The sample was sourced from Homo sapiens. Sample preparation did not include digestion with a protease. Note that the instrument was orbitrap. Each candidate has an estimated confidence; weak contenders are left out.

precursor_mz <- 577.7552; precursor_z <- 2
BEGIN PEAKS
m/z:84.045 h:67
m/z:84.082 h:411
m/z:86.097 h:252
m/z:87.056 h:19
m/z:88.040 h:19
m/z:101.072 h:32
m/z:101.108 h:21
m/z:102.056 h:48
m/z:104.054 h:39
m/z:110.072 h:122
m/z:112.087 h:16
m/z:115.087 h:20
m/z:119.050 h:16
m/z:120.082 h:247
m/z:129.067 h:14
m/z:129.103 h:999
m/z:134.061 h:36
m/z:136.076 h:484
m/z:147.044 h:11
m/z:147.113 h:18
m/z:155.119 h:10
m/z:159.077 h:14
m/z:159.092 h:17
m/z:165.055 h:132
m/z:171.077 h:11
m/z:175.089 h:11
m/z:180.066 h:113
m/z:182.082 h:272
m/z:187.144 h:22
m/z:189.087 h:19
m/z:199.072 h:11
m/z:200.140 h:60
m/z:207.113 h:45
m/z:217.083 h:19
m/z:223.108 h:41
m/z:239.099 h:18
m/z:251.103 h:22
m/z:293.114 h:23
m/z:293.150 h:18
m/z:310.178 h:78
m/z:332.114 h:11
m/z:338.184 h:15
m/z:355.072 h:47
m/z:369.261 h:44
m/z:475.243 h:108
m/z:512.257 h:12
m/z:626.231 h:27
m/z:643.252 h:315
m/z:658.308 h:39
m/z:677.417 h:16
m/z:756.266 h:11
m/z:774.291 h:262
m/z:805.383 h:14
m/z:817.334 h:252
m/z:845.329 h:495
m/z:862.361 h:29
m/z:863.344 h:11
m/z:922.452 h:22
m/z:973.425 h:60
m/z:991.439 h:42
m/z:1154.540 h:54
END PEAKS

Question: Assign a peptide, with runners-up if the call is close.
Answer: [-17.0265]-QMREDMAKY, probability 98%

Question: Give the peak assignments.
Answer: a1 84.045, imm K-17 84.082, imm D 88.040, imm Q 101.072, imm K 101.108, imm E 102.056, imm M 104.054, imm R-17 112.087, imm Y 136.076, y1 182.082, y2-17 293.150, y2 310.178, y4 512.257, b5-17 626.231, b5 643.252, b6 774.291, a7 817.334, b7 845.329, b8 973.425

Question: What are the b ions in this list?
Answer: b5, b6, b7 and b8.

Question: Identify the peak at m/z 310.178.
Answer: The peak at m/z 310.178 comes from y2, that is, the last 2 residues (KY), charge 1+.

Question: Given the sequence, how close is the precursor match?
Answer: The deviation from the calculated m/z of 577.7521 is +5.4 ppm.

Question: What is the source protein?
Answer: Prolyl 3-hydroxylase 3 (P3H3, Q8IVL6), residues 189 to 197.